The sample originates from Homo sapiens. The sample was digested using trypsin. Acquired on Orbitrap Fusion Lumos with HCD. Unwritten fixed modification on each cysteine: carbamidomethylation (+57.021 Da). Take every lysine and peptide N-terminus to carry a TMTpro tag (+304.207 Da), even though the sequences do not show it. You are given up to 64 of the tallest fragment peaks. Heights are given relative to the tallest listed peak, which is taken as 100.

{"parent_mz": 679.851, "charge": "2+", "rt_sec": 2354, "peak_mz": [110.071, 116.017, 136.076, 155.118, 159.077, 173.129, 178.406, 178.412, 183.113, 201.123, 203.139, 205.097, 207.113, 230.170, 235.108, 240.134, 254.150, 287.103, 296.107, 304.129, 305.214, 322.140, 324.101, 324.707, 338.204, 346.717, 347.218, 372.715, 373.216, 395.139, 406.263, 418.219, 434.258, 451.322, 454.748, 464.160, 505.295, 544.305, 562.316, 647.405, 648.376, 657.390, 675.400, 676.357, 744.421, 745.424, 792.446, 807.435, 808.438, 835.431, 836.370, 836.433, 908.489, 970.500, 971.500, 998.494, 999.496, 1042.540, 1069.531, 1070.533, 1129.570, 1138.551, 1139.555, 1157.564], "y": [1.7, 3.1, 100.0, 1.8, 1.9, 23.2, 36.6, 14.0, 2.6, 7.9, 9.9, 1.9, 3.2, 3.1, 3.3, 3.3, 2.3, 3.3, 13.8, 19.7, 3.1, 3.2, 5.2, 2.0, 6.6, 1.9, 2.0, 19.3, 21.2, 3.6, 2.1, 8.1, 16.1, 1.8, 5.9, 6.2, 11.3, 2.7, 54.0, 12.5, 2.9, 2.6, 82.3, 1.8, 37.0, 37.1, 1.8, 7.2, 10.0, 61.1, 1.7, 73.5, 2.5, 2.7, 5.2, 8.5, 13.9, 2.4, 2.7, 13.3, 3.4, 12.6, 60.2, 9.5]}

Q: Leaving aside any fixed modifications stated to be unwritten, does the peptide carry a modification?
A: Nope.

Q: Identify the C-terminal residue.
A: Alanine, symbol A.

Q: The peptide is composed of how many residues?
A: 10 residues.

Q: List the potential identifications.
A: EAGICYASIA, probability 0.99

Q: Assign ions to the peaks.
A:
mz,ion
203.139,y2 +IA
434.258,b1 +E
505.295,b2 +A
562.316,b3 +G
675.400,b4 +I
835.431,b5 +C
998.494,b6 +Y
1069.531,b7 +A
544.305,b3-H2O
657.390,b4-H2O
1138.551,b8-H2O
406.263,a1
647.405,a4
807.435,a5
970.500,a6
159.077,int AS
173.129,int SI-CO
183.113,int SI-H2O
201.123,int SI
207.113,int YA-CO
235.108,int YA
296.107,int CY-CO
304.129,int YAS-H2O
322.140,int YAS
324.101,int CY
395.139,int CYA
136.076,imm(Y)
305.214,tag ion

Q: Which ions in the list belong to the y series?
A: y2.

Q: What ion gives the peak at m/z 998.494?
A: At m/z 998.494: b6, corresponding to the first 6 residues (EAGICY), charge 1+.